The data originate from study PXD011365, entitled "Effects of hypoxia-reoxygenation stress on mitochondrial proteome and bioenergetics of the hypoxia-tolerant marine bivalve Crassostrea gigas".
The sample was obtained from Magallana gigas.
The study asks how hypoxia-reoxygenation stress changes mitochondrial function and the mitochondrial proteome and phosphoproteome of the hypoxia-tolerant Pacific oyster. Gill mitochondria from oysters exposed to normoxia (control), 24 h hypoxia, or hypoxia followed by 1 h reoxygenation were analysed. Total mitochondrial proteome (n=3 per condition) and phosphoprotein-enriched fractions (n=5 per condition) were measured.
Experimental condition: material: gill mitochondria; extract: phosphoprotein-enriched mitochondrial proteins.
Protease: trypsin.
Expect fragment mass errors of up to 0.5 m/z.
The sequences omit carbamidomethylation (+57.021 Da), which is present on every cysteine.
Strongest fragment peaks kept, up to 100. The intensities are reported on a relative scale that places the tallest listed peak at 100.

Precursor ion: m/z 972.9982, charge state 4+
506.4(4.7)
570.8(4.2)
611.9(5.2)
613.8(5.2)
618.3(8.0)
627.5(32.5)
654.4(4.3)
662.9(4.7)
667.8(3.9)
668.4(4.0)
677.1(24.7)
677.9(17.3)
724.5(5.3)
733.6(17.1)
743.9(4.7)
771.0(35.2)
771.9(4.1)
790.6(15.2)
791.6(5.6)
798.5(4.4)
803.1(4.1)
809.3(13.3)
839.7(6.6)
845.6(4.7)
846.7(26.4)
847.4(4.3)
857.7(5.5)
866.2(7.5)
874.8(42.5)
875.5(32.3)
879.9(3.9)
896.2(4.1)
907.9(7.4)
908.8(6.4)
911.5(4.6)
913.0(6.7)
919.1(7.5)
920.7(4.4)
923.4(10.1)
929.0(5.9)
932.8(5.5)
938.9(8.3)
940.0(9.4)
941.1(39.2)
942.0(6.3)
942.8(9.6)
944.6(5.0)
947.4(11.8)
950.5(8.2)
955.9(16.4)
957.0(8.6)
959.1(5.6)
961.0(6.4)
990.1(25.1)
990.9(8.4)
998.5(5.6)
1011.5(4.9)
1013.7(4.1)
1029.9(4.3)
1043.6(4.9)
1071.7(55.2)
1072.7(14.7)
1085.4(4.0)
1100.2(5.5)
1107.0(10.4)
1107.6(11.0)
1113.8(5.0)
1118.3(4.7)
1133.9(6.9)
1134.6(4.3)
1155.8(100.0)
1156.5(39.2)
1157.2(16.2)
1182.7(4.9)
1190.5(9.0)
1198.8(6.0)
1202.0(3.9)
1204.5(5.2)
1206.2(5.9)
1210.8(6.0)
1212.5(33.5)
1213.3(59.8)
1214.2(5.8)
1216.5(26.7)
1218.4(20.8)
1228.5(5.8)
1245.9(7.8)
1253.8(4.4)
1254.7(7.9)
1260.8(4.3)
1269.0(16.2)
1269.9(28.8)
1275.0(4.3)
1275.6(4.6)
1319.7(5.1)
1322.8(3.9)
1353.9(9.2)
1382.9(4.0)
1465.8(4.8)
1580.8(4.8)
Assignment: ELPDEDKIELAVINPAYVMGPVIN[Deamidated]GSMSTSSEVVKR (prob. 40%)
Precursor neutral mass: 3887.964 Da
Peak annotations: 1155.8 (y22++) | 1071.7 (y20++) | 874.8 (b16++ or y17++) | 771.0 (y22+++) | 1212.5 (y23++) | 627.5 (b11++ or y18+++) | 1216.5 (y34+++) | 846.7 (y24+++ or y16++) | 990.1 (y19++) | 677.1 (b12++) | 733.6 (b13++) | 955.9 (b17++) | 1269.0 (y24++) | 790.6 (b14++) | 809.3 (b7-H2O) | 1107.0 (y21++) | 923.4 (b8-NH3) | 1182.7 (b10) | 1465.8 (b13)